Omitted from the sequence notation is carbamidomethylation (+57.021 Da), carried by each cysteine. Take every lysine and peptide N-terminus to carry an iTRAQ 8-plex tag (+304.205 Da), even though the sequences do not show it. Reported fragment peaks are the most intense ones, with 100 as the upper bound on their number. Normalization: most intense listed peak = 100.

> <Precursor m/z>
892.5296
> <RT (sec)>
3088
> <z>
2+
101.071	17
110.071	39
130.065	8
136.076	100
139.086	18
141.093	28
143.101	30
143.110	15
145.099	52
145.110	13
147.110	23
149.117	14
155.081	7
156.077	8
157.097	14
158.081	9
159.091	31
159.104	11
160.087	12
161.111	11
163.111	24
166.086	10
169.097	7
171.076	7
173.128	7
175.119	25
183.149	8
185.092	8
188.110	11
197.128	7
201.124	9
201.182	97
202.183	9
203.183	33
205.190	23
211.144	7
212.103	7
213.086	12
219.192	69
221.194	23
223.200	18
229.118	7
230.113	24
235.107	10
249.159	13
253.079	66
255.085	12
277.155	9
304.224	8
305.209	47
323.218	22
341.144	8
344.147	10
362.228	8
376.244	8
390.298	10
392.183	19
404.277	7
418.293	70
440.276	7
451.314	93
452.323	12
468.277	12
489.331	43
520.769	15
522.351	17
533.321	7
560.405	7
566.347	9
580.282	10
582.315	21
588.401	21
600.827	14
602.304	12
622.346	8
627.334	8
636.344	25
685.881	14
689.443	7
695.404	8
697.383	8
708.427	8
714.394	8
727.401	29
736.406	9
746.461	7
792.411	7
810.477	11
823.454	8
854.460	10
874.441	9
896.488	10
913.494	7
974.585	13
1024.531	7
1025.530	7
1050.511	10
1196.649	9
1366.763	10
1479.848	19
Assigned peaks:
451.314 → y1 +K
566.347 → y2 +D
697.383 → y3 +M
810.477 → y4 +L
1196.649 → y8
1366.763 → y10 +AV
418.293 → b1 +L
489.331 → b2 +A
588.401 → b3 +V
689.443 → b4 +T
746.461 → b5 +G
974.585 → b7 +LD
390.298 → a1
560.405 → a3
Likeliest peptide: LAVTGLDLMDK [99%]
Elemental formula: C65[13C]14H138N18[15N]2O23S | Calculated monoisotopic mass: 1783.0375 Da | Precursor mass error: +4.0 ppm | Taxon: Penaeus vannamei | Neutral mass: 1783.045 Da | Order not shown by the fragments: L6-D7

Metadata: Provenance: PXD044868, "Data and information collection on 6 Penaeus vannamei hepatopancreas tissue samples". organism=Penaeus vannamei. The sample: material: hepatopancreas; treatment: white spot syndrome virus infection; time: 12 h post infection. Protease for the digest: trypsin. Which instrument? Q Exactive HF.